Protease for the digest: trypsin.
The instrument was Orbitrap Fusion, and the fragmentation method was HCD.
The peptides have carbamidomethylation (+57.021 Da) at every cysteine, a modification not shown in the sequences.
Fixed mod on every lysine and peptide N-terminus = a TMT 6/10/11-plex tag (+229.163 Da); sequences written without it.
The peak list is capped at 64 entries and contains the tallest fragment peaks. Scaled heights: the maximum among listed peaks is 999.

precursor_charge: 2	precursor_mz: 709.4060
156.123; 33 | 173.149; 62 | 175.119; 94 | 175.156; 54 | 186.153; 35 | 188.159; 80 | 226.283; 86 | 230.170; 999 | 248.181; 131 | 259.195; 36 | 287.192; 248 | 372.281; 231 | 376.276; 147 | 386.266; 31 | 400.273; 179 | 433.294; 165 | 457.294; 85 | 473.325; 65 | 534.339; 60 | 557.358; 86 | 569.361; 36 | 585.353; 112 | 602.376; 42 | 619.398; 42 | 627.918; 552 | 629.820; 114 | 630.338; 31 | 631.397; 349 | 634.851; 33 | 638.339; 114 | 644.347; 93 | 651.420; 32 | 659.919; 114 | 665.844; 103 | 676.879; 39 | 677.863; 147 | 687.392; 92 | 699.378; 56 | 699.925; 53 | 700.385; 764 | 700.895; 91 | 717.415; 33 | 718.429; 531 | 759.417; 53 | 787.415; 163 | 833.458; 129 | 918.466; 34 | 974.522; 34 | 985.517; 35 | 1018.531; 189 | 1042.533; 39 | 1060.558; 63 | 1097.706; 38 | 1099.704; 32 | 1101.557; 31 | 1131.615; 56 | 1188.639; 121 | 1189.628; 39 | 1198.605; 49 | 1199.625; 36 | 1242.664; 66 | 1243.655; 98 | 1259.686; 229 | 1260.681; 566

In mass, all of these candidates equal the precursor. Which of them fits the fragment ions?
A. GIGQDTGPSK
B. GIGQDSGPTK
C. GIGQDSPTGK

C, GIGQDSPTGK.

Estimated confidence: 0.99
Fragment assignments: 376.276 -> y1+ | 433.294 -> y2+ | 534.339 -> y3+ | 631.397 -> y4+ | 718.429 -> y5+ | 833.458 -> y6+ | 1018.531 -> y8+ | 1131.615 -> y9+ | 287.192 -> b1+ | 400.273 -> b2+ | 457.294 -> b3+ | 585.353 -> b4+ | 700.385 -> b5+ | 787.415 -> b6+ | 985.517 -> b8+ | 1042.533 -> b9+ | 259.195 -> a1+ | 372.281 -> a2+ | 557.358 -> a4+ | 759.417 -> a6+ | 700.895 -> p-NH3++ | 230.170 -> cleaved tag